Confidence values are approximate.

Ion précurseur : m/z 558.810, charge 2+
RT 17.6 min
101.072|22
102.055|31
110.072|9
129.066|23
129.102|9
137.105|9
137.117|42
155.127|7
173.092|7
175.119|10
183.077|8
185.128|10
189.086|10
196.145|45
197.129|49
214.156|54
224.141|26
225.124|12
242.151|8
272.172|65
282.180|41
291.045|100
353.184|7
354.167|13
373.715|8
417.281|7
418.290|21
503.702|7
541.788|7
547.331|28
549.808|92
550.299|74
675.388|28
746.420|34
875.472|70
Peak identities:
- a1, 101.072
- immonium E, 102.055
- y1, 185.128
- a2, 214.156
- b2-H2O, 224.141
- b2-NH3, 225.124
- b2, 242.151
- y2, 282.180
- b3-H2O, 353.184
- b3-NH3, 354.167
- y6^2+, 373.715
- y3, 418.290
- y4, 547.331
- precursor-H2O^2+, 549.808
- precursor-NH3^2+, 550.299
- y5, 675.388
- y6, 746.420
- y7, 875.472
Interpretation: QIEAQEK[Label:13C(6)15N(2)]PR[Label:13C(6)15N(4)]
Probability: 99%
Mods: a heavy SILAC label on K7 and a heavy SILAC label on R9 | Chemical formula: C34[13C]12H79N9[15N]6O16 | Theoretical neutral mass: 1115.6054 Da | Explained intensity: 58% | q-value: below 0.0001 | From protein: Spectrin beta chain, non-erythrocytic 1 (SPTBN1, Q01082) | Precursor neutral mass: 1115.605 Da

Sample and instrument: Conditions of this sample: organism: Homo sapiens; hepatitis C virus; strain: Huh7.5; material: cell lysate streptavidin pull-down; extract: biotinylated proteins, streptavidin enrichment, in-gel trypsin digest. The proteins underwent trypsin digestion. Fragment spectra were generated by HCD and measured on Q Exactive.